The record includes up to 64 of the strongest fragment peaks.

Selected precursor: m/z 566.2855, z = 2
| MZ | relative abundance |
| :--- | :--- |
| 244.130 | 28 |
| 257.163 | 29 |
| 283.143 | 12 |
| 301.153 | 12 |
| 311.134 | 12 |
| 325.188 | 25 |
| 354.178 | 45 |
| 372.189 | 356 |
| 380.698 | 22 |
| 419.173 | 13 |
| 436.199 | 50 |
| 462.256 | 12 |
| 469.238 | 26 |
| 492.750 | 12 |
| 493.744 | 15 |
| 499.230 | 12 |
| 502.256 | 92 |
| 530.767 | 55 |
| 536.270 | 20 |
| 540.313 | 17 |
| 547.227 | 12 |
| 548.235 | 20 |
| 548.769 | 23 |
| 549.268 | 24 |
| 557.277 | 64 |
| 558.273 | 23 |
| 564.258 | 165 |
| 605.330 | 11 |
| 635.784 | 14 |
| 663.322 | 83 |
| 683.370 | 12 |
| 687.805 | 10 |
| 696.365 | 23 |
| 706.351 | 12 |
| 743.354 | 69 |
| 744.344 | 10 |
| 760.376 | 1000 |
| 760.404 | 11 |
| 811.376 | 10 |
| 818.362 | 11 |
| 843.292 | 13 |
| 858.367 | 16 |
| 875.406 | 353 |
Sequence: AGKDPVQC[+71.0371]SR
Chance of being right: 99%
Mass error: +5.5 ppm | Matched intensity: 89% | Bonds covered: 7 of 9 | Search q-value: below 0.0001 | Neutral mass: 1130.556 Da | Specificity: one end was not made by the enzyme | Residues the ladder does not order: C8-R10
Ions assigned:
244.13: internal KD
257.16: b(3)
301.15: internal GKD
325.19: internal PVQ
354.18: b(4)-H2O
372.19: b(4)
380.70: y(6)²⁺
419.17: y(3)-NH3
436.20: y(3)
469.24: b(5)
493.74: y(8)-NH3²⁺
502.26: y(8)²⁺
530.77: y(9)²⁺
547.23: y(4)-NH3
557.28: p-H2O²⁺
564.26: y(4)
663.32: y(5)
696.37: b(7)
743.35: y(6)-NH3
760.38: y(6)
858.37: y(7)-NH3
875.41: y(7)

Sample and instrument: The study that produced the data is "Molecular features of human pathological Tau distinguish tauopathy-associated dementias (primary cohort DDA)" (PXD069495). Sample: Homo sapiens. Sample details: material: cerebral cortex; clinical group: Alzheimer disease; extract: sarkosyl-insoluble fraction. The proteins underwent trypsin digestion. The experiment used timsTOF Pro as its mass spectrometer.